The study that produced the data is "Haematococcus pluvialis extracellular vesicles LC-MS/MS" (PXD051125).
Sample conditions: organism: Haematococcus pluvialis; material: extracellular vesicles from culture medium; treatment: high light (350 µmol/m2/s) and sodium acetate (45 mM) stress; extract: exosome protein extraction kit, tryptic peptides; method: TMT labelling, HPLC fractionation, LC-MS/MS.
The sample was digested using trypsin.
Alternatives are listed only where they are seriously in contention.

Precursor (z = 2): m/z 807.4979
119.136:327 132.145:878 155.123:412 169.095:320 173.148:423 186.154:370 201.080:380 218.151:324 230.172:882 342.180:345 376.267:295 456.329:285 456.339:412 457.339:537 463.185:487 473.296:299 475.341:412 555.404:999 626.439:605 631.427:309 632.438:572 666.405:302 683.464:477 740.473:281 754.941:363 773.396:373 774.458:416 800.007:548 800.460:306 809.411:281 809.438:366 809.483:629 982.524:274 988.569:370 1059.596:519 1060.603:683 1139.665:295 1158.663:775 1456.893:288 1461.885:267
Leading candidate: [+229.1629]-LLVAGGQDGVVK[+229.1629] (prob. 99%)
Chemical formula: C67[13C]8H130N16[15N]2O20 | Monoisotopic mass: 1612.9918 Da | Backbone bonds with an ion: 7 of 11 | Protein: WD_REPEATS_REGION domain-containing protein (HaLaN_19826, A0A699ZMK4) | Protein positions: 98-109 | Precursor neutral mass: 1612.981 Da | Order not fixed by the main ion series: L1-L2, Q7-D8, G9-V10, V11-K12
Peak assignments: 456.339: b2, 475.341: y2, 555.404: b3, 626.439: b4, 631.427: y4, 683.464: b5, 740.473: b6, 988.569: y8, 1059.596: y9, 1060.603: y9 M+1, 1139.665: b10, 1158.663: y10